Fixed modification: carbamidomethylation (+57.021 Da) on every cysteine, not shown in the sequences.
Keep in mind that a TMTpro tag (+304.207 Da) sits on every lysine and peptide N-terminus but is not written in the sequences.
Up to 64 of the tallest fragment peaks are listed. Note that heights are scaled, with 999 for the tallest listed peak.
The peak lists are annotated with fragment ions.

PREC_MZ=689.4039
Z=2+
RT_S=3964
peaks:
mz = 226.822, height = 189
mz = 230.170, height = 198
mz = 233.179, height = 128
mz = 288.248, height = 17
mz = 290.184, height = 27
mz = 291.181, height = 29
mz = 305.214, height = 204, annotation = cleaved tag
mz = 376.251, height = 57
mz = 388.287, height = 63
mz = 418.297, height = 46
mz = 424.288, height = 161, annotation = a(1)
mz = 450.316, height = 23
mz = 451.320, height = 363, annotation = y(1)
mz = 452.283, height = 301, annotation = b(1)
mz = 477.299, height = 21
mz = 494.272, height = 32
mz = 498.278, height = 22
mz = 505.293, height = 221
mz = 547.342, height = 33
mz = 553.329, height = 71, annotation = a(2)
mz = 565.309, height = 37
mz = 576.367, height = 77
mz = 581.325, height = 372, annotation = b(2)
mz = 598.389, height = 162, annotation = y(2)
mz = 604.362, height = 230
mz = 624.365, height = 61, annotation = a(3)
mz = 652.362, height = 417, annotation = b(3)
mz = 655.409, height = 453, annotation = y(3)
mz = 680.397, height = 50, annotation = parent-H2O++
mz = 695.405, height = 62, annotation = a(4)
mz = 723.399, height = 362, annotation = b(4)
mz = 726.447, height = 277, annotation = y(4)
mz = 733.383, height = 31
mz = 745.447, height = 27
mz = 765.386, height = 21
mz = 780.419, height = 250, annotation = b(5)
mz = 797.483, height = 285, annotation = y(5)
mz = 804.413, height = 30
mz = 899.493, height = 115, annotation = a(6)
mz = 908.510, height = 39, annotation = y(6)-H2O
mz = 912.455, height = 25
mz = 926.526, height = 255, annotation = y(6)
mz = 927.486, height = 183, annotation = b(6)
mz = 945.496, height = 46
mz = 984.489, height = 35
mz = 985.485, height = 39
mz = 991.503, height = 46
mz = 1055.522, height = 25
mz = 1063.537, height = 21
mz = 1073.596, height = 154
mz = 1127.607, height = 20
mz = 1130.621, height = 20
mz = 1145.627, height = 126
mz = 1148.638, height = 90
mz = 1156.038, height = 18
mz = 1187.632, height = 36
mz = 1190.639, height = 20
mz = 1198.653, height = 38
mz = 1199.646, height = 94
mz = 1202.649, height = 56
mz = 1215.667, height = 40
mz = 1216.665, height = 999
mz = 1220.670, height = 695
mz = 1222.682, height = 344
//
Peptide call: FEAAGFK (confidence 99%)
Modified residues: only the fixed ones
Calculated monoisotopic mass: 1376.7949 Da
Precursor error: -1.2 ppm
Matched intensity: 49%
Cleavages seen: 6 of 6
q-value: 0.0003
Neutral mass: 1376.793 Da

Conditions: Proteolysis was carried out with trypsin. The peptides were measured on Orbitrap Fusion Lumos.